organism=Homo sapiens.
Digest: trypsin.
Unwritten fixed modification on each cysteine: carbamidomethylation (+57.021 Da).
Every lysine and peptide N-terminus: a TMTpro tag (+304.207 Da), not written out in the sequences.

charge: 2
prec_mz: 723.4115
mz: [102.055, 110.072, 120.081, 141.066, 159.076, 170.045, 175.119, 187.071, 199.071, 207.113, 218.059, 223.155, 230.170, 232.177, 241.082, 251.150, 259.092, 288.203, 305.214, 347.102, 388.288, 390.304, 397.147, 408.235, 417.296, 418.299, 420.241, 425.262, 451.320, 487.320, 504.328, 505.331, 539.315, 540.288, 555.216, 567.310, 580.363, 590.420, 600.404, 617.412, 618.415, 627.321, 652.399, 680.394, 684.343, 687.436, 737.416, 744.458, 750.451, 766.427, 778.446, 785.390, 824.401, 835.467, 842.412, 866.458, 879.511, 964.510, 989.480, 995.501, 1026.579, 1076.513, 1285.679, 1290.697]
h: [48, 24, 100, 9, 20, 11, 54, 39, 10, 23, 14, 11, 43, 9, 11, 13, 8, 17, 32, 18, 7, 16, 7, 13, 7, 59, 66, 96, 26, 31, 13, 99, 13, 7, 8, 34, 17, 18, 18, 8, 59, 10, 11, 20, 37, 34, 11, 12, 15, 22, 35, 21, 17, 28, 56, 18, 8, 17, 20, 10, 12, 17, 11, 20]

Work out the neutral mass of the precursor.
Take the m/z, subtract 1.00728, multiply what remains by 2, and you get 1444.808 Da.

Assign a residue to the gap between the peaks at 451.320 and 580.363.
Spacing 129.043 -> glutamate (E), residue mass 129.043.

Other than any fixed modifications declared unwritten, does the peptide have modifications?
Modifications to report: none.

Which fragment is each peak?
y1	451.320
y2	580.363
y4	766.427
y5	879.511
y6	1026.579
b1	420.241
b2	567.310
b3	680.394
b4	737.416
b5	866.458
b6	995.501
a2	539.315
a3	652.399
immonium E	102.055
immonium F	120.081
tag ion	305.214

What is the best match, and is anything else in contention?
1) DFLGEEK (0.99)